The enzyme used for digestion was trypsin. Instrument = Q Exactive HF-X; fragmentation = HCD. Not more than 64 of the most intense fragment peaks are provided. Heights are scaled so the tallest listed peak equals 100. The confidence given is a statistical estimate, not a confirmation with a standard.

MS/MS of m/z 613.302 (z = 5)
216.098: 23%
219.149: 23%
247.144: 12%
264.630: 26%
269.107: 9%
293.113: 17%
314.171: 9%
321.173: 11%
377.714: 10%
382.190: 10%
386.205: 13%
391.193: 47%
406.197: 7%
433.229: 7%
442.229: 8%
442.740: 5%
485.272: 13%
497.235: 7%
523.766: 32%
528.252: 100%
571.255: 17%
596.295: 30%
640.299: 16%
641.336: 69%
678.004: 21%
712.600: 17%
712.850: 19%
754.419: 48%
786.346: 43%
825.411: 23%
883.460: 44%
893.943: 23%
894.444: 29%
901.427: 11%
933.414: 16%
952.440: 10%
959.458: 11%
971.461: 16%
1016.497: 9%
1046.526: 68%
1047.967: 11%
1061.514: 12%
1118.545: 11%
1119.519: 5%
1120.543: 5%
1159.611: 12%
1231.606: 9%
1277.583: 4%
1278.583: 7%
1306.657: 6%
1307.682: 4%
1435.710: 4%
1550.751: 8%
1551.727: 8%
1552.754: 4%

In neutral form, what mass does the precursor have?
The neutral mass is 3061.474 Da, from (m/z − 1.00728) × 5.

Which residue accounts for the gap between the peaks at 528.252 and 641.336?
A gap of 113.084 fits leucine or isoleucine (L/I), residue mass 113.084.

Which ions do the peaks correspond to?
216.10 (b2), 219.15 (internal-FV-CO), 247.14 (internal-FV), 264.63 (y4++), 269.11 (internal-MH), 293.11 (internal-YE), 321.17 (y5++), 377.71 (y6++), 382.19 (internal-LMH), 391.19 (y3), 406.20 (internal-IYE), 433.23 (y7-H2O++), 442.23 (y7++), 523.77 (y8++), 528.25 (y4), 596.30 (y14+++), 641.34 (y5), 754.42 (y6), 786.35 (b7), 825.41 (y13++), 883.46 (y7), 893.94 (y14++), 894.44 (y14++ 13C), 933.41 (b8), 952.44 (b16++), 959.46 (y15++), 1046.53 (y8), 1159.61 (y9), 1435.71 (y11), 1550.75 (y12)

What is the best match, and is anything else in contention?
SQNRNGEFVLMHVDEFIYELLHSER, confident, 99%

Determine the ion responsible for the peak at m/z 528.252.
The ion observed at m/z 528.252 is y4. It represents the last 4 residues (HSER), charge 1+.

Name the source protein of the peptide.
Pre-mRNA-splicing factor 38A (Prpf38a, Q4FK66), residues 132 to 156.